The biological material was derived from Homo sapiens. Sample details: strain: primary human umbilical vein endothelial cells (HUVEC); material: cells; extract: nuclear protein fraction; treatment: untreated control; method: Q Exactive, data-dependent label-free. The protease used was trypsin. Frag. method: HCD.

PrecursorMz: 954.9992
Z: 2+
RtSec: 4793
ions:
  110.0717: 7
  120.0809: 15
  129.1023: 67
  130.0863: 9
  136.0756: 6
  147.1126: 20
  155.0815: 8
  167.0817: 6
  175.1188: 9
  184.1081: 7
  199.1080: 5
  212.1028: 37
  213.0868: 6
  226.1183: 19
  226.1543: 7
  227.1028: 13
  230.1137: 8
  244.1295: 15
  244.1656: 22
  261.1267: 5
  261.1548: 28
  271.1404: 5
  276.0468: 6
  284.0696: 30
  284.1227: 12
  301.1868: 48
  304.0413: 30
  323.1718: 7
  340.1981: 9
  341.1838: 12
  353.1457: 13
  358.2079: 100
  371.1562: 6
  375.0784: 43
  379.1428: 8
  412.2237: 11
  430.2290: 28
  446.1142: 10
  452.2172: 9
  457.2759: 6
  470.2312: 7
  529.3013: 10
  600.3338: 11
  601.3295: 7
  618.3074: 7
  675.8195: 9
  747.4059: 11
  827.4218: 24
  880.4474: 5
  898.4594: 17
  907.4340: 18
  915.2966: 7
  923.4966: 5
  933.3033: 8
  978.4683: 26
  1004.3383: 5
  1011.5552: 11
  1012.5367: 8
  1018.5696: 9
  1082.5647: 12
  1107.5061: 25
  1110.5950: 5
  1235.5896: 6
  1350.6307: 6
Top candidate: KFM(ox)QTFVLAPEGSVPNK (prob. 99%)
Protein's organism: Homo sapiens
Explained peaks: 358.2079 is y3, 129.1023 is y1-H2O, 261.1548 is y2, 827.4218 is y8, 147.1126 is y1, 898.4594 is b7, 120.0809 is imm F, 244.1295 is y2-NH3, 341.1838 is y3-NH3, 284.1227 is internal PEG, 1082.5647 is b9, 1011.5552 is y10, 340.1981 is y3-H2O, 1018.5696 is b9-CH4SO, 130.0863 is y1-NH3, 601.3295 is y6, 371.1562 is internal PEGS, 457.2759 is y4, 880.4474 is b7-H2O